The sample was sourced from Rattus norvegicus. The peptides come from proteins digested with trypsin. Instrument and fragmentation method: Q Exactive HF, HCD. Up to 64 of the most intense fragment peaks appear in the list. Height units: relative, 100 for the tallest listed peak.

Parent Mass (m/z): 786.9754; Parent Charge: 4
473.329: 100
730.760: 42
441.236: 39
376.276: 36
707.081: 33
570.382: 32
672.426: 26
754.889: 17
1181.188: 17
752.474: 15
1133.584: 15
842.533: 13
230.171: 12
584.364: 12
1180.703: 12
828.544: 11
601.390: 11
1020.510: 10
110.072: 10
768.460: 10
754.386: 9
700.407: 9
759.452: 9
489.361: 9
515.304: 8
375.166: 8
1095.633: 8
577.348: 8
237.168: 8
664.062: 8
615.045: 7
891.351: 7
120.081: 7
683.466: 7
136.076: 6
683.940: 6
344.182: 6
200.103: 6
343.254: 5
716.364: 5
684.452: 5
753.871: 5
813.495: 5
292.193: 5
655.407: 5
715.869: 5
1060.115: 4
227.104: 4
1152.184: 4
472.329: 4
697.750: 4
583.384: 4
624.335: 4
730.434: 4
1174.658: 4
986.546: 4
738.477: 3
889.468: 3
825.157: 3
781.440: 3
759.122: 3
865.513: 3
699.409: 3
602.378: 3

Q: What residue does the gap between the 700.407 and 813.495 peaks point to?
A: The gap comes to 113.088. The residue that fits is leucine or isoleucine (L/I), residue mass 113.084.

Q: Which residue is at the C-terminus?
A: Lysine, symbol K.

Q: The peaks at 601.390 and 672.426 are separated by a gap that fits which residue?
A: Delta = 71.036; match: alanine (A) (residue mass 71.037).

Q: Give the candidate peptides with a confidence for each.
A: [TMT6plex]-EVIELPVK[TMT6plex]HPELFEALGIAQPK[TMT6plex] - very high, 99%

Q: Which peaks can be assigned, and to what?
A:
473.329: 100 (y2)
730.760: 42 (b15^3+)
441.236: 39 (?)
376.276: 36 (y1)
707.081: 33 (b14^3+)
570.382: 32 (?)
672.426: 26 (y4)
754.889: 17 (?)
1181.188: 17 (?)
752.474: 15 (b9^2+)
1133.584: 15 (?)
842.533: 13 (y6)
230.171: 12 (cleaved tag)
584.364: 12 (y3-17)
1180.703: 12 (b17^2+)
828.544: 11 (?)
601.390: 11 (y3)
1020.510: 10 (?)
110.072: 10 (imm(H))
768.460: 10 (b16^3+)
754.386: 9 (?)
700.407: 9 (b4)
759.452: 9 (?)
489.361: 9 (?)
515.304: 8 (?)
375.166: 8 (?)
1095.633: 8 (b15^2+)
577.348: 8 (b11^3+)
237.168: 8 (y2^2+)
664.062: 8 (b13^3+)
615.045: 7 (b12^3+)
891.351: 7 (?)
120.081: 7 (imm(F))
683.466: 7 (?)
136.076: 6 (?)
683.940: 6 (b8^2+)
344.182: 6 (?)
200.103: 6 (int(AQ))
343.254: 5 (?)
716.364: 5 (?)
684.452: 5 (?)
753.871: 5 (?)
813.495: 5 (b5)
292.193: 5 (?)
655.407: 5 (y4-17)
715.869: 5 (?)
1060.115: 4 (b14^2+)
227.104: 4 (int(PE))
1152.184: 4 (b16^2+)
472.329: 4 (?)
697.750: 4 (?)
583.384: 4 (?)
624.335: 4 (?)
730.434: 4 (?)
1174.658: 4 (?)
986.546: 4 (?)
738.477: 3 (?)
889.468: 3 (?)
825.157: 3 (b18^3+)
781.440: 3 (?)
759.122: 3 (?)
865.513: 3 (b11^2+)
699.409: 3 (?)
602.378: 3 (?)

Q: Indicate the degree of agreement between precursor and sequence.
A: From the calculated m/z, 786.9714, an error of +5.0 ppm follows.

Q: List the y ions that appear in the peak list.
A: y1, y2, y3, y4 and y6.